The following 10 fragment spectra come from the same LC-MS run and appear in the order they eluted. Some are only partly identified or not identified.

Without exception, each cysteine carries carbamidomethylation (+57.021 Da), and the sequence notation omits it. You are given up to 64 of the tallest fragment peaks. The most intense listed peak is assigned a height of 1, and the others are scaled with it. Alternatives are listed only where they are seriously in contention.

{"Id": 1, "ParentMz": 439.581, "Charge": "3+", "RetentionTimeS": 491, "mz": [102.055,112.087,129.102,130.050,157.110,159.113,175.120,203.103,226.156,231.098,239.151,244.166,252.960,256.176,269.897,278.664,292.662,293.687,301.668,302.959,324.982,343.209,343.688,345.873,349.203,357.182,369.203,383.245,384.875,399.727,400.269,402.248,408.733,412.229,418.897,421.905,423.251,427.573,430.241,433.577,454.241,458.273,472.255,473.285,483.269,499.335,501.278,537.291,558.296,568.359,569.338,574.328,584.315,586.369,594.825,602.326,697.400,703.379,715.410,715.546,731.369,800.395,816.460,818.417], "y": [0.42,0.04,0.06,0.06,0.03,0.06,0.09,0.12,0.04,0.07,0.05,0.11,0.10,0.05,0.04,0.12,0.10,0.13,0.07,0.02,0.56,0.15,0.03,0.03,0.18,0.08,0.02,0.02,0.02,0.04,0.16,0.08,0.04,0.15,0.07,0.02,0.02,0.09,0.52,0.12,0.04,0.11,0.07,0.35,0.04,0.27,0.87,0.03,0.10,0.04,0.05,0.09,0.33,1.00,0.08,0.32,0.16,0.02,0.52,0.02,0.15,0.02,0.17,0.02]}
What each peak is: 244.17 y2 +PK, 400.27 y3 +R, 499.34 y4 +V, 586.37 y5 +S, 293.69 y5²⁺, 715.41 y6 +E, 816.46 y7 +T, 408.73 y7²⁺, 256.18 b2 +RV, 343.21 b3 +S, 430.24 b4 +S, 501.28 b5 +A, 602.33 b6 +T, 301.67 b6²⁺, 731.37 b7 +E, 537.29 b10²⁺ +SVR, 129.10 y1-H2O, 226.16 y2-H2O, 383.25 y3-NH3, 568.36 y5-H2O, 569.34 y5-NH3, 697.40 y6-H2O, 349.20 y6-H2O²⁺, 399.73 y7-H2O²⁺, 239.15 b2-NH3, 412.23 b4-H2O, 483.27 b5-H2O, 584.32 b6-H2O, 292.66 b6-H2O²⁺, 357.18 b7-H2O²⁺, 800.40 b8-H2O, 402.25 a4, 473.29 a5, 574.33 a6, 703.38 a7, 433.58 precursor-H2O³⁺, 203.10 internal TE-CO, 231.10 internal TE, 472.26 internal ESVR, 102.06 immonium E, 112.09 immonium R-NH3
Best match: RVSSATESVRPK, probability 99%
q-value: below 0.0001

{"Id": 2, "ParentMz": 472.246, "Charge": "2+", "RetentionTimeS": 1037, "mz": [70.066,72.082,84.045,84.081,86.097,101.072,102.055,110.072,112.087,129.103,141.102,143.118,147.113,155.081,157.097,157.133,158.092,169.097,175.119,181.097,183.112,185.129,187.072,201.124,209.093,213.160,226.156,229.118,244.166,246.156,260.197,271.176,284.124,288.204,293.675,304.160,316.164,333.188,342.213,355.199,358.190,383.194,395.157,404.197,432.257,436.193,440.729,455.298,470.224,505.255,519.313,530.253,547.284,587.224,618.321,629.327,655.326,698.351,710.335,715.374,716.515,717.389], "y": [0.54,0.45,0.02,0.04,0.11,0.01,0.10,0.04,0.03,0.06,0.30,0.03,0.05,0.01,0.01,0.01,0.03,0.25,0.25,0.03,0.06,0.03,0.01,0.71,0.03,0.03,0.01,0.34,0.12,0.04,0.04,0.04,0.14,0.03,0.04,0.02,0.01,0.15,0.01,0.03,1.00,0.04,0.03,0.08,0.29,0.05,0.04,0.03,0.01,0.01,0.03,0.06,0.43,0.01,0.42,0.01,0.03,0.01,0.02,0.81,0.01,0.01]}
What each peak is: 175.12 y1 +R, 246.16 y2 +A, 333.19 y3 +S, 432.26 y4 +V, 547.28 y5 +D, 618.32 y6 +A, 715.37 y7 +P, 358.19 y7²⁺, 229.12 b2 +VE, 158.09 y1-NH3, 316.16 y3-NH3, 530.25 y5-NH3, 698.35 y7-NH3, 201.12 a2, 141.10 internal PA-CO, 169.10 internal PA, 187.07 internal AD, 284.12 internal PAD, 383.19 internal PADV, 470.22 internal PADVS, 70.07 immonium P, 72.08 immonium V, 84.05 immonium E-H2O, 102.06 immonium E, 112.09 immonium R-NH3
Best match: VEPADVSAR, probability 99%
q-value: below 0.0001

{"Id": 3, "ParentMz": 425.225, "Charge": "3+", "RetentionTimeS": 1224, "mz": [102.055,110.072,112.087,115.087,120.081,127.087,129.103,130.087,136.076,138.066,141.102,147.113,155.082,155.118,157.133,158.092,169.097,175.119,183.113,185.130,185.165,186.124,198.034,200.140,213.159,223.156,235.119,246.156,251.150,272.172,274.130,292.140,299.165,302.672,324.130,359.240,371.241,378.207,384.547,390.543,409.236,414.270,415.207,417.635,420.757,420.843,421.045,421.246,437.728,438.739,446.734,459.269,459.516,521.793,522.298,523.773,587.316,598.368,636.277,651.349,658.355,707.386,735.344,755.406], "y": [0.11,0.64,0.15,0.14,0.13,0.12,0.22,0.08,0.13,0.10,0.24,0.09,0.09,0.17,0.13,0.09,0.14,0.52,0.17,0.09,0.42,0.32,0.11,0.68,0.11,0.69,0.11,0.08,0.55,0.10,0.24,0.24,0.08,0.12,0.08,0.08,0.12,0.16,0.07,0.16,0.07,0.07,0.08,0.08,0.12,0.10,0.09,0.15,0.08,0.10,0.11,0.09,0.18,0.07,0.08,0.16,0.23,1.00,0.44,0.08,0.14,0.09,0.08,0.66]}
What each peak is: 272.17 y2 +RP, 371.24 y3 +V, 186.12 y3²⁺, 587.32 y5 +SE, 658.36 y6 +A, 755.41 y7 +P, 378.21 y7²⁺, 446.73 y8²⁺ +H, 523.77 y10²⁺ +GP, 437.73 y8-H2O²⁺, 200.14 a2, 292.14 internal GPH, 102.06 immonium E, 110.07 immonium H, 112.09 immonium R-NH3
Best match: NIGPHPASEVRP, probability 99%
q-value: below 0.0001

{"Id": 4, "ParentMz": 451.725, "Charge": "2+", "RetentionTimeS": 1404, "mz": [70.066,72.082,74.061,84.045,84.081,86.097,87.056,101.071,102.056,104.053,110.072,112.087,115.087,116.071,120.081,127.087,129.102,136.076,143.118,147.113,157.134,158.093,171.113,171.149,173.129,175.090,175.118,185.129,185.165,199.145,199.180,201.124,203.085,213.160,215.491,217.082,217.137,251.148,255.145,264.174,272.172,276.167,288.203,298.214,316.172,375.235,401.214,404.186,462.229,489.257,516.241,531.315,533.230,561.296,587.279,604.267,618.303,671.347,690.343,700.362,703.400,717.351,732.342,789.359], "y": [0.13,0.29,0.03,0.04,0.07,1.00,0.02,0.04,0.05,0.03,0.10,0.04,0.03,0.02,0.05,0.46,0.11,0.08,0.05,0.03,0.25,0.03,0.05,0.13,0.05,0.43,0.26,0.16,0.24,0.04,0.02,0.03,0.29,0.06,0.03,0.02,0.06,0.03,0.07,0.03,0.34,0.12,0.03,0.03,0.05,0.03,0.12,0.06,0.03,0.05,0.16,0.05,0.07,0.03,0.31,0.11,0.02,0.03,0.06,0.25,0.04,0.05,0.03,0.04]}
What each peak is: 175.12 y1 +R, 272.17 y2 +P, 401.21 y3 +E, 516.24 y4 +D, 587.28 y5 +A, 700.36 y6 +L, 203.09 b2 +AM, 316.17 b3 +L, 158.09 y1-NH3, 255.15 y2-NH3, 175.09 a2, 70.07 immonium P, 84.05 immonium E-H2O, 86.10 immonium L/I, 102.06 immonium E, 104.05 immonium M, 112.09 immonium R-NH3
Best match: AMLADEPR, probability 99%
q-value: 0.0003
Another precursor seems to contribute: ALLAEGGDR (2+, m/z 451.24): 185.13 b2, 298.21 b3, 404.19 y4, 533.23 y5, 604.27 y6, 717.35 y7

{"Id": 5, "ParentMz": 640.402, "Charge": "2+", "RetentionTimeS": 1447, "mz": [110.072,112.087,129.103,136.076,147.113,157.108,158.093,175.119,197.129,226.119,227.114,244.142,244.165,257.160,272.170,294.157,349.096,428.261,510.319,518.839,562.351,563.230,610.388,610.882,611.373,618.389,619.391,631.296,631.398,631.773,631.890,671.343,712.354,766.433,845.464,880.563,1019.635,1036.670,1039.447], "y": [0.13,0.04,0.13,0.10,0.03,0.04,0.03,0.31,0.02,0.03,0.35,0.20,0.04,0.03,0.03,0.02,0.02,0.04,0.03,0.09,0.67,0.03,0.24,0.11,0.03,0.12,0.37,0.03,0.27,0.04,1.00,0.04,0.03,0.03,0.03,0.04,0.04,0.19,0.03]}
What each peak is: 175.12 y1 +R, 1036.67 y9, 518.84 y9²⁺, 244.14 b2 +SR, 157.11 y1-H2O, 158.09 y1-NH3, 1019.64 y9-NH3, 510.32 y9-NH3²⁺, 227.11 b2-NH3, 631.40 precursor-H2O²⁺, 631.89 precursor-NH3²⁺, 112.09 immonium R-NH3
Best match: SRPAIRPTLLR, probability 60%

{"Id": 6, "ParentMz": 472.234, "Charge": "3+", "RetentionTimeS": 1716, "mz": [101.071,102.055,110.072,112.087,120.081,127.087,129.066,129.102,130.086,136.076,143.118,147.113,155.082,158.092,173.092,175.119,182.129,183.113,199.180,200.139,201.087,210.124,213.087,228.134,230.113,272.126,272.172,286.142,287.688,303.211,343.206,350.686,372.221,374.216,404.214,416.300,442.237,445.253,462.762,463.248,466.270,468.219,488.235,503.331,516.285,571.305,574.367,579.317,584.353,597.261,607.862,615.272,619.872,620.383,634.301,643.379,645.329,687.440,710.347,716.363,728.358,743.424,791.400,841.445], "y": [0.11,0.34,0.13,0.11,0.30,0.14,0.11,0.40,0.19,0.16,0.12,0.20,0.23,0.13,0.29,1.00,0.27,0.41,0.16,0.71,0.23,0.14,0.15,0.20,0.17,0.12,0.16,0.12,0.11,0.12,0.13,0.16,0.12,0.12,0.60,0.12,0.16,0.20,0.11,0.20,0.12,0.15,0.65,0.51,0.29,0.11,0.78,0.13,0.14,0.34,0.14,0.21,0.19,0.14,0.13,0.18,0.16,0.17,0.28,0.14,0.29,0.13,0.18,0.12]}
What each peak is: 175.12 y1 +R, 374.22 y3 +AQ, 445.25 y4 +A, 516.29 y5 +A, 645.33 y6 +E, 716.36 y7 +A, 201.09 b2 +AE, 272.13 b3 +A, 442.24 b5 +AV, 158.09 y1-NH3, 173.09 a2, 101.07 immonium Q, 102.06 immonium E, 112.09 immonium R-NH3
Best match: AEAAVEQAEAAAQR, probability 99%
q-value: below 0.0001
Another precursor seems to contribute: EAEREILASIKR (3+, m/z 472.27): 303.21 y2, 416.30 y3, 503.33 y4, 574.37 y5, 615.27 b5, 728.36 b6, 841.45 b7

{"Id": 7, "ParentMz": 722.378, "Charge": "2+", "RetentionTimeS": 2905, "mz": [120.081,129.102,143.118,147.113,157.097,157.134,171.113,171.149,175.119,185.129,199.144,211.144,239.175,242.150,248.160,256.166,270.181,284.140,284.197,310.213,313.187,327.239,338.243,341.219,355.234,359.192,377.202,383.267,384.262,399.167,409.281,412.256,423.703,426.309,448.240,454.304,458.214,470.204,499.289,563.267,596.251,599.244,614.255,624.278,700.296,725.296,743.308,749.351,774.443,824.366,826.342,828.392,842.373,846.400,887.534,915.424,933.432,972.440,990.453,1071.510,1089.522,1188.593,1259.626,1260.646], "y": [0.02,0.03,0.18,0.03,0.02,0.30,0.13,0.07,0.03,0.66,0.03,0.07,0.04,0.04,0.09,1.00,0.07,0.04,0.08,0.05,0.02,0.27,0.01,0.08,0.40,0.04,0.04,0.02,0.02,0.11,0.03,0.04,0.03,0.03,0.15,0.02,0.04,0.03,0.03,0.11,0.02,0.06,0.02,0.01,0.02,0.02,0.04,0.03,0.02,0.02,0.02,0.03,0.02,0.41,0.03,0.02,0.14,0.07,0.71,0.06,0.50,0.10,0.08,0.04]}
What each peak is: 147.11 y1 +K, 248.16 y2 +T, 377.20 y3 +E, 448.24 y4 +A, 563.27 y5 +D, 749.35 y6 +W, 846.40 y7 +P, 423.70 y7²⁺, 933.43 y8 +S, 990.45 y9 +G, 1089.52 y10 +V, 1188.59 y11 +V, 1259.63 y12 +A, 185.13 b2 +AL, 256.17 b3 +A, 355.23 b4 +V, 454.30 b5 +V, 129.10 y1-H2O, 359.19 y3-H2O, 828.39 y7-H2O, 915.42 y8-H2O, 458.21 y8-H2O²⁺, 972.44 y9-H2O, 1071.51 y10-H2O, 157.13 a2, 327.24 a4, 426.31 a5, 143.12 internal AV-CO, 157.10 internal VG, 171.11 internal AV, 171.15 internal VV-CO, 199.14 internal VV, 270.18 internal AVV, 284.14 internal PW, 284.20 internal LAV, 383.27 internal LAVV, 399.17 internal PWD, 470.20 internal PWDA, 599.24 internal PWDAE, 700.30 internal PWDAET
Best match: ALAVVGSPWDAETK, probability 99%
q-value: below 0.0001

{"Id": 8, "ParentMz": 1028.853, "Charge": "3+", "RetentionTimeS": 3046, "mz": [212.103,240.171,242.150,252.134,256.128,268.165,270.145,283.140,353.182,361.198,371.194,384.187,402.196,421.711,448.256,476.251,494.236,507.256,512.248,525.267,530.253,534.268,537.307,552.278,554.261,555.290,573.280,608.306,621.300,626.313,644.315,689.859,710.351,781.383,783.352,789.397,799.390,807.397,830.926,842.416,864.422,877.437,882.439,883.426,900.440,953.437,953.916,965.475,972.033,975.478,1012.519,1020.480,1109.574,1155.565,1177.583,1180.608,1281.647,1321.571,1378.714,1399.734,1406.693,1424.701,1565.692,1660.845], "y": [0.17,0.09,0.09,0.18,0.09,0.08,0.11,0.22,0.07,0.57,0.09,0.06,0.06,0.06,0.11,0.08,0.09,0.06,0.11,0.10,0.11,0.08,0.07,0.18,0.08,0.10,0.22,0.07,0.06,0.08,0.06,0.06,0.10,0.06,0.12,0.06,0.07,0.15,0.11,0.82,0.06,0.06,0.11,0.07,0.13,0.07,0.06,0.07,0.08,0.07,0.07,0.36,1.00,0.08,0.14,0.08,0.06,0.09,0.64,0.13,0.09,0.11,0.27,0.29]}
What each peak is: 361.20 y2 +WR, 573.28 y4 +PD, 644.32 y5 +A, 842.42 y7 +PT, 421.71 y7²⁺, 1012.52 y9 +GL, 1109.57 y10 +P, 555.29 y10²⁺, 1180.61 y11 +A, 1281.65 y12 +T, 1378.71 y13 +P, 689.86 y13²⁺, 1660.85 y16 +PNA, 830.93 y16²⁺, 402.20 b4, 530.25 b6 +GA, 799.39 b9 +PTA, 900.44 b10 +T, 1155.57 b13 +PAS, 1424.70 b16 +PTA, 256.13 b3-H2O, 384.19 b4-H2O, 512.25 b6-H2O, 710.35 b8-H2O, 781.38 b9-H2O, 882.44 b10-H2O, 1406.69 b16-H2O, 212.10 internal PN, 252.13 internal APT-H2O, 268.17 internal PGL, 270.15 internal APT, 283.14 internal APN, 353.18 internal PASP, 371.19 internal PTAT, 525.27 internal PASPTA, 537.31 internal PTAPGL, 552.28 internal PTAPNA
Best match: TTAQGAPTATPASPTAPNAPTAPGLPTAPDWR, probability 90%
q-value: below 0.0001

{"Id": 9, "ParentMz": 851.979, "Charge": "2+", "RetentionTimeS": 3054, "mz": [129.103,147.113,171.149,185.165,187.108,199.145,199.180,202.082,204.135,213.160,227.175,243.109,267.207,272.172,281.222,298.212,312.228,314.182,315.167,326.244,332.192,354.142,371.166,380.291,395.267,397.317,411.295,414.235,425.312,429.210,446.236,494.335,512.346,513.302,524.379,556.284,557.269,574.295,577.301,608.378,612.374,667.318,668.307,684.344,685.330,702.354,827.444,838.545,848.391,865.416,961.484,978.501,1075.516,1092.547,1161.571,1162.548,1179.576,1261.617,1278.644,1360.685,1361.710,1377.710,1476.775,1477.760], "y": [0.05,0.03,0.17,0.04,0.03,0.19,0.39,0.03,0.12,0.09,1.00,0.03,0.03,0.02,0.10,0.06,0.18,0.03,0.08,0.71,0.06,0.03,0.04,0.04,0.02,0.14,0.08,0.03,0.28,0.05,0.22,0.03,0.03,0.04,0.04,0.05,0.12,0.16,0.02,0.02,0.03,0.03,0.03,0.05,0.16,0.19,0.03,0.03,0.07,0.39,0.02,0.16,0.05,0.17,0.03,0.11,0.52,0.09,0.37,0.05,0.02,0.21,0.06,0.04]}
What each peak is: 147.11 y1 +K, 204.14 y2 +G, 332.19 y3 +Q, 446.24 y4 +N, 574.30 y5 +Q, 702.35 y6 +Q, 865.42 y7 +Y, 978.50 y8 +L, 1092.55 y9 +N, 1179.58 y10 +S, 1278.64 y11 +V, 1377.71 y12 +V, 1476.78 y13 +V, 227.18 b2 +LL, 326.24 b3 +V, 425.31 b4 +V, 524.38 b5 +V, 838.55 b8 +SNL, 129.10 y1-H2O, 187.11 y2-NH3, 314.18 y3-H2O, 315.17 y3-NH3, 429.21 y4-NH3, 557.27 y5-NH3, 685.33 y6-NH3, 848.39 y7-NH3, 1075.52 y9-NH3, 1161.57 y10-H2O, 1162.55 y10-NH3, 1261.62 y11-NH3, 1360.69 y12-NH3, 199.18 a2, 397.32 a4, 171.15 internal VV-CO, 185.17 internal LV-CO, 199.15 internal VV, 202.08 internal SN, 213.16 internal LV, 243.11 internal QN, 298.21 internal VVV, 312.23 internal LVV, 371.17 internal QQN, 411.30 internal LVVV, 414.24 internal VSNL
Best match: LLVVVSNLYQQNQGK, probability 99%
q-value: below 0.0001

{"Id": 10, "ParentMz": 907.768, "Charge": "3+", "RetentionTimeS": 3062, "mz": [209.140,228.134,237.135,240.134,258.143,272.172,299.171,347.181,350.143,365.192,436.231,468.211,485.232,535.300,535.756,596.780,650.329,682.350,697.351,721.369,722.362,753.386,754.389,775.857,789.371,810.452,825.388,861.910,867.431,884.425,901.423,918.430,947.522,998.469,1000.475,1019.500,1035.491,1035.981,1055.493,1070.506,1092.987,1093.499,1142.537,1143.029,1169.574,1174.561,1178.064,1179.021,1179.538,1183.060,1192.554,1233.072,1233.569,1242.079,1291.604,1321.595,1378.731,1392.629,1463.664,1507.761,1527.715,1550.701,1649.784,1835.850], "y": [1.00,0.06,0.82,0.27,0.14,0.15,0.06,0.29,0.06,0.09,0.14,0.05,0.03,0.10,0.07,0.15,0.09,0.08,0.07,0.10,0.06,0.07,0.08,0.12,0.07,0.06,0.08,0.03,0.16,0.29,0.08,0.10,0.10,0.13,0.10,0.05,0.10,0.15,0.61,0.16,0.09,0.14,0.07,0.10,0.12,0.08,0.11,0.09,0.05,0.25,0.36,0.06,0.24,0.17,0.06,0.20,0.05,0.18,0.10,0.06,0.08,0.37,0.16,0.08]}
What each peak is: 810.45 y8, 947.52 y9 +H, 1378.73 y13, 1507.76 y14 +E, 754.39 y14²⁺, 1019.50 y19²⁺, 1183.06 y22²⁺ +PDD, 258.14 b3 +GSL, 1174.56 y22-NH3²⁺, 240.13 b3-H2O
Best match: GSLVPDDNGEMVEGFQVHLGGHLGTR, probability 90%
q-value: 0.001
Another precursor seems to contribute: HVQAVDAYWVSAAEHGMNASTFTAR (3+, m/z 907.09): 237.14 b2, 365.19 b3, 436.23 b4, 535.30 b5, 682.35 y6, 753.39 y7, 867.43 y8, 884.43 b8, 998.47 y9, 1055.49 y10, 1070.51 b9, 1169.57 b10, 1192.55 y11, 1321.60 y12, 1392.63 y13, 1463.66 y14, 1527.72 b14, 1550.70 y15, 1835.85 y17

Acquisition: Sample from Frankia alni ACN14a. Experimental condition: strain: ACN14a. Proteolysis: trypsin. Run on Q Exactive.